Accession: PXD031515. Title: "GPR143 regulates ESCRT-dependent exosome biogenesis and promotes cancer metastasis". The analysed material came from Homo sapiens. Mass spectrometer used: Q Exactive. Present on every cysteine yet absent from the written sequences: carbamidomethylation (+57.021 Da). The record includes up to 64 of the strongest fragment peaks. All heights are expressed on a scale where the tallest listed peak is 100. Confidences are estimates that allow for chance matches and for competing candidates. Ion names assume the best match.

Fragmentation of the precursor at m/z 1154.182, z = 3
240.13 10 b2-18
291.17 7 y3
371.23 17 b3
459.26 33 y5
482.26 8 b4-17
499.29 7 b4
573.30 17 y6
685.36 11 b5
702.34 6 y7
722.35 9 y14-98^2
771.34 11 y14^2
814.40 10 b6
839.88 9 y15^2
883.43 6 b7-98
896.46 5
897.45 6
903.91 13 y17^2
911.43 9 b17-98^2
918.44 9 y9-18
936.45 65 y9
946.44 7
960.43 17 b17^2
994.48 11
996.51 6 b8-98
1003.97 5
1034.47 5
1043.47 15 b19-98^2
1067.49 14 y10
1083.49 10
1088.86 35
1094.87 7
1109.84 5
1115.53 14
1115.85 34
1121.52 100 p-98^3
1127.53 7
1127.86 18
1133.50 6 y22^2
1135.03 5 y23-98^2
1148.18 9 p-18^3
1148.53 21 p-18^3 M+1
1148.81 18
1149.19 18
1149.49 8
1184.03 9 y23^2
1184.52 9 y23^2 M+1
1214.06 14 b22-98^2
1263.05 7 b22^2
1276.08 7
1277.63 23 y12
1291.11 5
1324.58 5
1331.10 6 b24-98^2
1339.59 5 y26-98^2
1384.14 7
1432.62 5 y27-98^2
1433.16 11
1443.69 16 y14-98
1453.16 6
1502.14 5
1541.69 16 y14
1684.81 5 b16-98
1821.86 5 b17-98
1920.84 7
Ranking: {"KEIQWES[Phospho]LTTSAAEGAHPS[Phospho]PLMPHENPASGK": "95%"}
Modifications: phosphorylation on S7 and phosphorylation on S19
Monoisotopic mass: 3459.5208 Da
Explained intensity: 68%
From protein: G-protein coupled receptor 143 (GPR143, P51810)
Location: 325-355
Protein's organism: Homo sapiens